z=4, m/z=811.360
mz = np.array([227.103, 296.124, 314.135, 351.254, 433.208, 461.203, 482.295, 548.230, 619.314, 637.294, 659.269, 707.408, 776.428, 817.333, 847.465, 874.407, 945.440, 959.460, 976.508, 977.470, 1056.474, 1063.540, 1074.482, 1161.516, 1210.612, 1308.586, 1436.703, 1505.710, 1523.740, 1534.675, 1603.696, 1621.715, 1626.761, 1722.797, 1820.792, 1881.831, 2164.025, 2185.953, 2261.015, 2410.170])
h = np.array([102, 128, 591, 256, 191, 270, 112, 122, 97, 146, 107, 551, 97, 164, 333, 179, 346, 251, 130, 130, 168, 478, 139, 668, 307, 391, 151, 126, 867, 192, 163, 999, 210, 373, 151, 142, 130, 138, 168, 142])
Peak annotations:
637.294: b8
959.460: b12
1534.675: b30^2+
945.440: y16-98^2+
2185.953: y19-98
1881.831: b21-17
1621.715: parent^2+
Leading candidate: AGADGPPAPPGAPQAPS(ph)PPQGS(ph)PQDQHHFLR (confidence 60%)

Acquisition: Species sampled: Homo sapiens. Enzyme used for proteolysis: trypsin. For these measurements the instrument was Q Exactive HF-X. Where isotope peaks gave a fragment's charge, it was converted to its singly charged m/z.